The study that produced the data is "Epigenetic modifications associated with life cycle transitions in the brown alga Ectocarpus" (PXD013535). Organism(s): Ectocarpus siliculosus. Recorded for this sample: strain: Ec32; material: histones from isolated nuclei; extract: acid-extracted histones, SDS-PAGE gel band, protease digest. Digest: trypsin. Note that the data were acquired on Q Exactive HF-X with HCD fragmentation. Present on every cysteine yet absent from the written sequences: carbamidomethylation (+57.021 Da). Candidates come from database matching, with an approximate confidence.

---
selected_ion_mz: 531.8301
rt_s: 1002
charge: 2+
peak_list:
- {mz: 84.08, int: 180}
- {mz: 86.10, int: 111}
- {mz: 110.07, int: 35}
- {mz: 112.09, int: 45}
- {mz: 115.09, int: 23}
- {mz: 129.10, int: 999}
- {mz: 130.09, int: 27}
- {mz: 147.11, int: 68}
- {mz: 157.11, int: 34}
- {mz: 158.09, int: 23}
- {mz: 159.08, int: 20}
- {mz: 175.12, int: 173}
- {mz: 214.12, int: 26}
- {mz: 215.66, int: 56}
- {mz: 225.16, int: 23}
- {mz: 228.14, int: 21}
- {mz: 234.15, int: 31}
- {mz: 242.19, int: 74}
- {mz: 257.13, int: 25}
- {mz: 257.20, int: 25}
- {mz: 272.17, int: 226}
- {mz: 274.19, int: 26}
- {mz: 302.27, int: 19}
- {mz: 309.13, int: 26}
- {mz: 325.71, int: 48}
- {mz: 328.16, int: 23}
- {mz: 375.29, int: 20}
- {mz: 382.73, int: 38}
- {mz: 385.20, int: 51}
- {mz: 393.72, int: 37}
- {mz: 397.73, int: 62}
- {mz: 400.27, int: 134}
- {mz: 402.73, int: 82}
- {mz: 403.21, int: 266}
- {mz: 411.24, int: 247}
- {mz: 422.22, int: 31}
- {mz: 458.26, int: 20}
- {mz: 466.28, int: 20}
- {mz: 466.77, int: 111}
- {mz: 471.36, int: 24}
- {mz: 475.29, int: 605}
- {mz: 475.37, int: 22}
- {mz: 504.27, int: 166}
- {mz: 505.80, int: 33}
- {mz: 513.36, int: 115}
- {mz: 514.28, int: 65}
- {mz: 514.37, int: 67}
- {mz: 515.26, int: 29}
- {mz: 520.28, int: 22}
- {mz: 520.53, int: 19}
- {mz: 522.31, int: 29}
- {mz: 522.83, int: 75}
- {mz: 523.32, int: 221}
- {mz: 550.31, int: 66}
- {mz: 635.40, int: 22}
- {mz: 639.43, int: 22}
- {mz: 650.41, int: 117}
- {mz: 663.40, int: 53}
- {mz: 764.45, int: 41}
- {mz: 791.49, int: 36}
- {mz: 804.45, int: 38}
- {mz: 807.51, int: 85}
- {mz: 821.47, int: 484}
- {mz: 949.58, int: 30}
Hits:
  IKGNHLKPR	almost certain
Modified residues: none
Molecular formula: C47H83N17O11
Monoisotopic mass: 1061.6458 Da
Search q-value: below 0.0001
Assignments: 475.29 is y_8++; 821.47 is y_7; 411.24 is y_7++; 272.17 is y_2; 523.32 is parent-NH3++; 84.08 is K-NH3 immonium; 175.12 is y_1; 400.27 is y_3; 650.41 is y_5; 513.36 is y_4; 466.77 is y_8-NH3++; 86.10 is L/I immonium; 402.73 is y_7-NH3++; 242.19 is b_2; 550.31 is b_5; 663.40 is b_6; 325.71 is y_5++; 112.09 is R-NH3 immonium; 764.45 is y_6; 804.45 is y_7-NH3; 382.73 is y_6++; 791.49 is b_7; 110.07 is H immonium; 157.11 is y_1-H2O; 422.22 is GNHL internal; 949.58 is y_8; 309.13 is GNH internal; 225.16 is b_2-NH3; 158.09 is y_1-NH3; 635.40 is a_6